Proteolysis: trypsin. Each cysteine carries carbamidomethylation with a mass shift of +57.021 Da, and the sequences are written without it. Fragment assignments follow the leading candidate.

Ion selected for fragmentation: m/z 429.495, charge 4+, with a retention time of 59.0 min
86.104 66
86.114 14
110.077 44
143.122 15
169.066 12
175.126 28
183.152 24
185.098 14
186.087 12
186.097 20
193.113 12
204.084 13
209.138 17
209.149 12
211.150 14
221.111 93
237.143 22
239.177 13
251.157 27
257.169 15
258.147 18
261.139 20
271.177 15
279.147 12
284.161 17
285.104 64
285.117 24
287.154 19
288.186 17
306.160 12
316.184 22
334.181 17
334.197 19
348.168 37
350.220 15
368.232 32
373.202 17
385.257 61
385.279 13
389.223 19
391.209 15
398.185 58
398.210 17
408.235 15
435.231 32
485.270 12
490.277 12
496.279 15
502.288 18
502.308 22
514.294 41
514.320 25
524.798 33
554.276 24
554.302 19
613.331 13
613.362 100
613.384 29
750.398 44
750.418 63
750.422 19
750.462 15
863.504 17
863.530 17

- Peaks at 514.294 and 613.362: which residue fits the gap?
  Gap of 99.068 observed, consistent with residue mass 99.068 for valine (V).

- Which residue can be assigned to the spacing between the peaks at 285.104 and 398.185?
  The gap is 113.081, which matches leucine or isoleucine (L/I), residue mass 113.084.

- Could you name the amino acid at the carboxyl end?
  Arginine (R)

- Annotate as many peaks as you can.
  385.257	y3+
514.294	y4+
613.362	y5+
750.422	y6+
863.504	y7+
524.798	y9++
285.104	b2+
398.185	b3+
554.276	b5+
334.181	b6++
271.177	y2-NH3+
368.232	y3-NH3+
496.279	y4-H2O+
490.277	b5-CH4SO+
350.220	int(HLV)

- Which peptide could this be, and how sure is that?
  M[Oxidation]HLVGLANIHVEPLR
Estimated confidence: high

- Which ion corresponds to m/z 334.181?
  m/z 334.181 represents b6++, namely the first 6 residues (MHLVGL), charge 2+.